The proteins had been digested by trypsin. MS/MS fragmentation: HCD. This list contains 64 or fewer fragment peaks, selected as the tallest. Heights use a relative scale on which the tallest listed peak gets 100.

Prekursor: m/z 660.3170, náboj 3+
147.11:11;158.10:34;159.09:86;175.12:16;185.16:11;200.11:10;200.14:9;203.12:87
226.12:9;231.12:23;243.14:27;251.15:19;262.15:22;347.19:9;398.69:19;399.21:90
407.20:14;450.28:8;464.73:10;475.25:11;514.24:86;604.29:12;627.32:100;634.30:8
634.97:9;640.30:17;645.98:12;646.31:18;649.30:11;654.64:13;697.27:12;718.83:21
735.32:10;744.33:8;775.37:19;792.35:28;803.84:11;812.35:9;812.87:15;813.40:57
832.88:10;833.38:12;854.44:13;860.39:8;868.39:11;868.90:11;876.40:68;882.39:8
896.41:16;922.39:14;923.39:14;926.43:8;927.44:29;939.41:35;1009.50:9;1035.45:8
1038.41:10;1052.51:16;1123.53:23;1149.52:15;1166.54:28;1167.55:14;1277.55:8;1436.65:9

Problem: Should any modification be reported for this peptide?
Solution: Yes, the following: carbamylation on the N-terminus.

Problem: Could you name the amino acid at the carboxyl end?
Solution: Arginine [R].

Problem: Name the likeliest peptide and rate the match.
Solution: (+43.01)-AKLHTDDDLNWLDHSR
Conf.: 99%

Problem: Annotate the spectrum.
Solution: 159.09 is W immonium, 175.12 is y1, 200.11 is y3++, 226.12 is b2-NH3, 243.14 is b2, 251.15 is internal-LH, 262.15 is y2, 398.69 is y6-NH3++, 399.21 is y3, 407.20 is y6++, 514.24 is y4, 627.32 is y5, 654.64 is prec-NH3+++, 735.32 is y12-NH3++, 803.84 is y13-NH3++, 812.35 is y13++, 813.40 is y6, 860.39 is y14-NH3++, 868.90 is y14++, 922.39 is b8-NH3, 923.39 is b8-NH3 isotope, 927.44 is y7, 939.41 is b8, 1052.51 is b9, 1149.52 is b10-NH3, 1166.54 is b10